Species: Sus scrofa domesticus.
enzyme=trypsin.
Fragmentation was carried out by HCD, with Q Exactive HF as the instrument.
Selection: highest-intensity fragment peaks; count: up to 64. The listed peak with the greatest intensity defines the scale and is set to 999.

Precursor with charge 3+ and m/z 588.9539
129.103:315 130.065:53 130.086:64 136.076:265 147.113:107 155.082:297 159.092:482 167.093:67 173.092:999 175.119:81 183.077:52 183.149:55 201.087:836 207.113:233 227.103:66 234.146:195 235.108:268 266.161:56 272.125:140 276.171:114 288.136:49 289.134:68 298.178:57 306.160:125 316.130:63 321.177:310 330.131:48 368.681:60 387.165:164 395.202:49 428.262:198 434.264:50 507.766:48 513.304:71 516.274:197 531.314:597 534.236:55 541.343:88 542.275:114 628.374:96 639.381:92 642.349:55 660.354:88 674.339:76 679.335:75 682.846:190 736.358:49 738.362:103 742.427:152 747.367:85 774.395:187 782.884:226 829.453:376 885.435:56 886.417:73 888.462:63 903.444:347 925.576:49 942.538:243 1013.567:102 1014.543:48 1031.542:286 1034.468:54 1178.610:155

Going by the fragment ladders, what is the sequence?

The precursor at m/z 588.9539, charge 3+, has a neutral mass of 1763.840 Da.

y ions in order from the C-terminus, measured from water plus a proton (19.018):
y1 147.113: +128.095 = K
y2 234.146: +87.033 = S
y3 321.177: +87.031 = S
y4 434.264: +113.087 = L/I
y5 531.314: +97.050 = P
y6 660.354: +129.040 = E
y7 774.395: +114.041 = N
y8 903.444: +129.049 = E
y9 1031.542: +128.098 = K
y10 1178.610: +147.068 = F
Step from the final y ion to the whole peptide (MH+): 586.24 = unidentified residues

b series, N-terminal end first, starting from the mass of a proton (1.007):
b2 201.087: +200.080 = a gap that fits A + E (order open)
b3 272.125: +71.038 = A

Across the two ladders, b 272.125 to the complement of y 1178.610: 315.12 = a gap that fits E + W (order open)

What the steps support is [200.080]A[315.12]FKENEPLSSK; they leave the rest open. I and L are not distinguished.

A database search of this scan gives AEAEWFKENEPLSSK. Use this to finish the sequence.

- AE: calculated 200.080, observed 200.080
- EW: calculated 315.122, observed 315.12
Peptide mass: 1763.837 Da (calculated).

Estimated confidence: secure, 99%
Ion assignments: 173.092 [a(2)] | 201.087 [b(2)] | 531.314 [y(5)] | 159.092 [imm. W] | 903.444 [y(8)] | 129.103 [y(1)-H2O] | 321.177 [y(3)] | 1031.542 [y(9)] | 782.884 [y(13)²⁺] | 516.274 [y(9)²⁺] | 234.146 [y(2)] | 682.846 [y(11)²⁺] | 774.395 [y(7)] | 387.165 [int. AEW] | 1178.610 [y(10)] | 272.125 [b(3)] | 276.171 [int. FK] | 147.113 [y(1)] | 738.362 [y(12)-H2O²⁺] | 660.354 [y(6)] | 747.367 [y(12)²⁺] | 674.339 [y(11)-NH3²⁺] | 886.417 [y(8)-NH3] | 513.304 [y(5)-H2O] | 227.103 [int. EP] | 130.086 [y(1)-NH3] | 316.130 [int. EW] | 298.178 [int. PLS] | 266.161 [y(5)²⁺] | 885.435 [y(8)-H2O] | 534.236 [int. AEWF] | 642.349 [y(6)-H2O] | 183.077 [b(2)-H2O] | 434.264 [y(4)] | 288.136 [int. EW-CO] | 507.766 [y(9)-NH3²⁺] | 330.131 [int. EAE]
Probable second peptide in the scan: YALSNSIGPVR [z=2] - 175.119 [y(1)] | 235.108 [b(2)] | 428.262 [y(4)] | 541.343 [y(5)] | 628.374 [y(6)] | 742.427 [y(7)] | 829.453 [y(8)] | 942.538 [y(9)]